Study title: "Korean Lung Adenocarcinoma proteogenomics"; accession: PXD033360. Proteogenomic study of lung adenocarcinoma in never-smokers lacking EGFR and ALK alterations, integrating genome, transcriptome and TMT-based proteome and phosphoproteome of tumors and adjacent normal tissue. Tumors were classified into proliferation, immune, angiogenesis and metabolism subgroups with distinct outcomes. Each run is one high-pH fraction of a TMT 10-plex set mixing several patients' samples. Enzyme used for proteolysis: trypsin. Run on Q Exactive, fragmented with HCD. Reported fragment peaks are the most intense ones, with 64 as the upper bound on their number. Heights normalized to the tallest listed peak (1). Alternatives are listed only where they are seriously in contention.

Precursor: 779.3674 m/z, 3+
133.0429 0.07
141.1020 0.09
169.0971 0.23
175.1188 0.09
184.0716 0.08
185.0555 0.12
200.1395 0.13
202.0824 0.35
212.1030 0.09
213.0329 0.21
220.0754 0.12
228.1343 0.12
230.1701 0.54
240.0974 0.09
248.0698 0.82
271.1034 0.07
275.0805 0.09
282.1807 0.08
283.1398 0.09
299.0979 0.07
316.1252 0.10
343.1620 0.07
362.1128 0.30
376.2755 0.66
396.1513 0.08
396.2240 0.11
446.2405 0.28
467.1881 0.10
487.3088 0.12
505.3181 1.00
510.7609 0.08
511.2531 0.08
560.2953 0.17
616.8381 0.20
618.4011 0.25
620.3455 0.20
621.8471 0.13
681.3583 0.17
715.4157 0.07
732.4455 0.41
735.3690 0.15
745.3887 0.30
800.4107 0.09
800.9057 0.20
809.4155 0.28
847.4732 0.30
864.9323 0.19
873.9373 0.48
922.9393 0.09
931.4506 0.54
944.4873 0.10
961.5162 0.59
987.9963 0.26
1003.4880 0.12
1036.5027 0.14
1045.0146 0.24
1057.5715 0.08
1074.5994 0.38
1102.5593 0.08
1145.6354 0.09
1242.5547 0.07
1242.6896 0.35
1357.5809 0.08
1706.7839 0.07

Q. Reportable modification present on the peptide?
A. Yes, this peptide has carbamidomethylation on C2 and a TMT 6/10/11-plex tag on K17.

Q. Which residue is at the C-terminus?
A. Lysine (K)

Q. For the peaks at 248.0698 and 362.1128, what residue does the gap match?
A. Difference 114.0430, in line with asparagine (N) (residue mass 114.0429).

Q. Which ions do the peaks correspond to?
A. 376.2755 (y1 +K[TMT6plex]); 505.3181 (y2 +E); 620.3455 (y3 +D); 735.3690 (y4 +D); 446.2405 (y5²⁺ +R); 510.7609 (y6²⁺ +E); 560.2953 (y7²⁺ +V); 616.8381 (y8²⁺ +L); 681.3583 (y9²⁺ +E); 745.3887 (y10²⁺ +Q); 809.4155 (y11²⁺ +Q); 873.9373 (y12²⁺ +E); 931.4506 (y13²⁺ +D); 987.9963 (y14²⁺ +L); 1045.0146 (y15²⁺ +N); 248.0698 (b2 +SC[Carbamidomethyl]); 362.1128 (b3 +N); 487.3088 (y2-H2O); 1003.4880 (y6-NH3); 1102.5593 (y7-NH3); 800.4107 (y11-H2O²⁺); 800.9057 (y11-NH3²⁺); 864.9323 (y12-H2O²⁺); 922.9393 (y13-NH3²⁺); 1036.5027 (y15-NH3²⁺); 220.0754 (a2); 200.1395 (int. NL-CO); 228.1343 (int. NL); 275.0805 (int. C[Carbamidomethyl]N); 343.1620 (int. NLD); 133.0429 (imm. C(cam)); 230.1701 (whole tag)

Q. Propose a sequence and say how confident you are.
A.
1) SC[Carbamidomethyl]NLDEQQELVERDDEK[TMT6plex] (99%)

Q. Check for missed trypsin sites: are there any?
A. 1 in total, after R13.

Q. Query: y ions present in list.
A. y1, y2, y3, y4, y5, y6, y7, y8, y9, y10, y11, y12, y13, y14 and y15.

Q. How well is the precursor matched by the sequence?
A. Calculated m/z 779.3673 implies an error of +0.1 ppm.

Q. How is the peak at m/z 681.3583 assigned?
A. m/z 681.3583 = y9²⁺; the last 9 residues (ELVERDDEK), charge 2+.